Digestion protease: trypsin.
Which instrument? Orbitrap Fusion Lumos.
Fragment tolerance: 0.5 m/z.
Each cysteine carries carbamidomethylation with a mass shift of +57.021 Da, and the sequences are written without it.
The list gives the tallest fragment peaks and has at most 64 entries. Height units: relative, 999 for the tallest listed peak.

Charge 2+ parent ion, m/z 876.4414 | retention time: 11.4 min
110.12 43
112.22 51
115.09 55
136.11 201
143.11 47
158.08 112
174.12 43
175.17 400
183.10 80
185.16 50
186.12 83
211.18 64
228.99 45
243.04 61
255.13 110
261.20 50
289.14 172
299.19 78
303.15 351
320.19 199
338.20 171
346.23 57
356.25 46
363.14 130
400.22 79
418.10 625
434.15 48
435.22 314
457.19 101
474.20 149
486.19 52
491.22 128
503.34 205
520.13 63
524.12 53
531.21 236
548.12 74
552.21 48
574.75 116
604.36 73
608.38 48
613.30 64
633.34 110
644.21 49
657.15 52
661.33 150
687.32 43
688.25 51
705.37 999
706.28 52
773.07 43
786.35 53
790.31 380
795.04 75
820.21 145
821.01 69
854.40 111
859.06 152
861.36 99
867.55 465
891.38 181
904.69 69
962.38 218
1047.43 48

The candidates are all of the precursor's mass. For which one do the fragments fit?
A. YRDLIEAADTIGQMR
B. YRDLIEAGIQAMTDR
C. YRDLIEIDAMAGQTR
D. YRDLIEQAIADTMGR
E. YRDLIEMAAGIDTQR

Choose A, YRDLIEAADTIGQMR. A count of matched b and y ions gives 18 for A, 11 for B, 8 for C, 11 for D and 9 for E.

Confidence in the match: firm
Explained peaks: 175.17 [y1] | 434.15 [y3] | 491.22 [y4] | 604.36 [y5] | 705.37 [y6] | 891.38 [y8] | 962.38 [y9] | 795.04 [y14^2] | 320.19 [b2] | 435.22 [b3] | 548.12 [b4] | 661.33 [b5] | 790.31 [b6] | 861.36 [b7] | 1047.43 [b9] | 574.75 [b10^2] | 158.08 [y1-NH3] | 289.14 [y2-NH3] | 474.20 [y4-NH3] | 687.32 [y6-H2O] | 688.25 [y6-NH3] | 303.15 [b2-NH3] | 418.10 [b3-NH3] | 531.21 [b4-NH3] | 633.34 [a5] | 867.55 [precursor-H2O^2] | 706.28 [y6 iso1]